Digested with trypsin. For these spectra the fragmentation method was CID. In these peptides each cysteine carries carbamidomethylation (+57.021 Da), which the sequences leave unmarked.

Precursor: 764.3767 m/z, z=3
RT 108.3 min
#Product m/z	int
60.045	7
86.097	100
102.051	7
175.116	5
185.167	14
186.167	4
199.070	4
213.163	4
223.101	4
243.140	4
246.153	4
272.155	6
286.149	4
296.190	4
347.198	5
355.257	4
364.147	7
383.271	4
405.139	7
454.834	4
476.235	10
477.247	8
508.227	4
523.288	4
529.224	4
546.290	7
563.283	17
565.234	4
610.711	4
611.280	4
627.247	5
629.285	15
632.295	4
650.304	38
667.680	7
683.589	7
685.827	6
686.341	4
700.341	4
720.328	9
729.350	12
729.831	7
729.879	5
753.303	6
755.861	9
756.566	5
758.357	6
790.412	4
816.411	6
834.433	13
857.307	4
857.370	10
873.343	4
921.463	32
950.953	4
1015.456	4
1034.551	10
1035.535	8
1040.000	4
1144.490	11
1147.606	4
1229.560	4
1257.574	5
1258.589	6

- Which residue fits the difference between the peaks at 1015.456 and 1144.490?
  Measured gap 129.034 versus residue mass 129.043: a match to glutamate (E).

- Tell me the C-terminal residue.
  Arginine (R)

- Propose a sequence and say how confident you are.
  VIGLDDDEASELLSALSSETAR (99%)

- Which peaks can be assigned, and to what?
  60.045: Imm-S
86.097: Imm-L/I
175.116: y1
185.167: a2
213.163: b2
246.153: y2
347.198: y3
383.271: b4
563.283: y5
632.295: y6-H2O
650.304: y6
816.411: y8-H2O
834.433: y8
921.463: y9
1015.456: b10
1034.551: y10
1040.000: y20²⁺
1144.490: b11
1257.574: b12

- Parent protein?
  ArsR family regulatory protein (arsR, I3R510), residues 21 to 42.